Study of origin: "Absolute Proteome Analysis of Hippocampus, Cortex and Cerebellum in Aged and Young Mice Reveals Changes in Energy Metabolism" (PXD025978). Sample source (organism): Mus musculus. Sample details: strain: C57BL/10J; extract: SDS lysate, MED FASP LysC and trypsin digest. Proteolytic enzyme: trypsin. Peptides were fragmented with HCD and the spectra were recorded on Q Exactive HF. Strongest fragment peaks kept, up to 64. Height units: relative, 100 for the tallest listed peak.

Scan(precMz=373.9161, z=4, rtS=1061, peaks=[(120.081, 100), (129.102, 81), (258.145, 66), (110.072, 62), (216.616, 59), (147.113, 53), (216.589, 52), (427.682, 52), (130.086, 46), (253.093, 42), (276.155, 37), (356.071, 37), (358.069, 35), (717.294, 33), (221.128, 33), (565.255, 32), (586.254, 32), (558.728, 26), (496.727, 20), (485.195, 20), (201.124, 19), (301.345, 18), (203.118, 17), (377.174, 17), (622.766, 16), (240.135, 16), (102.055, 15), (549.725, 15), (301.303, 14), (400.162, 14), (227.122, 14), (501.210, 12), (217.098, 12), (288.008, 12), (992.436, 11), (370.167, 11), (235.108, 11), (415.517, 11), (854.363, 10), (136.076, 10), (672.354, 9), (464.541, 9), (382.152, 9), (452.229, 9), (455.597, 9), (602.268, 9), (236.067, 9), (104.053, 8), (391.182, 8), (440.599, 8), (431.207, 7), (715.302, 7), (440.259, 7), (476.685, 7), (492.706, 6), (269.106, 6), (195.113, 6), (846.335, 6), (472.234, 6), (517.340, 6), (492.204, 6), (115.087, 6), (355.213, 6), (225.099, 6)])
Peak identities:
147.113,y1+
276.155,y2+
391.182,y3+
431.207,y7++
992.436,y8+
496.727,y8++
565.255,y9++
377.174,y9+++
622.766,y10++
415.517,y10+++
464.541,y11+++
501.210,b4+
129.102,y1-H2O+
130.086,y1-NH3+
258.145,y2-H2O+
221.128,a2+
225.099,internal-DH-CO
253.093,internal-DH
269.106,internal-HM
400.162,internal-FDH
102.055,immonium E
104.053,immonium M
110.072,immonium H
120.081,immonium F
Peptide: TFDHMARQDDEK (high)
Precursor mass error: -4.0 ppm | Backbone bonds with an ion: 8 of 11 | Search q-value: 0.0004 | Organism: Mus musculus | Precursor neutral mass: 1491.635 Da